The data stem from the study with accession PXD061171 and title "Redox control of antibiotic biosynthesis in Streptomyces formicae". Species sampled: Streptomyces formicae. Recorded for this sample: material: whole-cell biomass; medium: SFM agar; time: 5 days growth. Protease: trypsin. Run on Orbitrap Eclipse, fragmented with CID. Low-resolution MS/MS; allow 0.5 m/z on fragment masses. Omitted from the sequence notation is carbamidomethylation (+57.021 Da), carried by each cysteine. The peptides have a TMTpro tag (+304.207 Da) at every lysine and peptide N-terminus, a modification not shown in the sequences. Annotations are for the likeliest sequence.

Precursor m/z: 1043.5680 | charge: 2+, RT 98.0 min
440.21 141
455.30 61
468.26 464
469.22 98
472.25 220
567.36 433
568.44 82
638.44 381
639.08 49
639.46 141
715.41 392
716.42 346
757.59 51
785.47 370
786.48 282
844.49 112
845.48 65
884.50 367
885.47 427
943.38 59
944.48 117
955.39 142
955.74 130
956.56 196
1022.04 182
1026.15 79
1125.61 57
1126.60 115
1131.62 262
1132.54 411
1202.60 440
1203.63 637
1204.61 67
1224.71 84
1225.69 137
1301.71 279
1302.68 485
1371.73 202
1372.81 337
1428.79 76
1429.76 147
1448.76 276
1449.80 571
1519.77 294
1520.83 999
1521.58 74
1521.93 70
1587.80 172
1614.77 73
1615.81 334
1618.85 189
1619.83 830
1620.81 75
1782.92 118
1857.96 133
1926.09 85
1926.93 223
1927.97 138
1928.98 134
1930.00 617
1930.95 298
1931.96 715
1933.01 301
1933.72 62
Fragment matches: 715.41 = y6, 844.49 = y7, 943.38 = y8, 1131.62 = y10, 1202.60 = y11, 1301.71 = y12, 1448.76 = y13, 1519.77 = y14, 1618.85 = y15, 468.26 = b1, 567.36 = b2, 638.44 = b3, 785.47 = b4, 884.50 = b5, 955.39 = b6, 1371.73 = b10, 1428.79 = b11, 1614.77 = b12, 455.30 = y4-NH3, 1125.61 = b8-H2O, 1224.71 = b9-H2O, 1225.69 = b9-NH3, 440.21 = a1, 757.59 = a4, 472.25 = y4 or y8^2, 469.22 = b1 M+1, 568.44 = b2 M+1, 845.48 = y7 M+1
Putative peptide: YVAFVASTVEGWPTVR
Certainty: firm, 99%
Formula: C92[13C]7H149N21[15N]2O26
Calculated mass: 2085.1220 Da
Precursor mass error: -0.2 ppm
Share of listed intensity explained: 37%
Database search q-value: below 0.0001
From protein: WD40 domain protein beta Propeller (KY5_5701, A0A291QG87)
Protein positions: 119-134
Protein's organism: Streptomyces formicae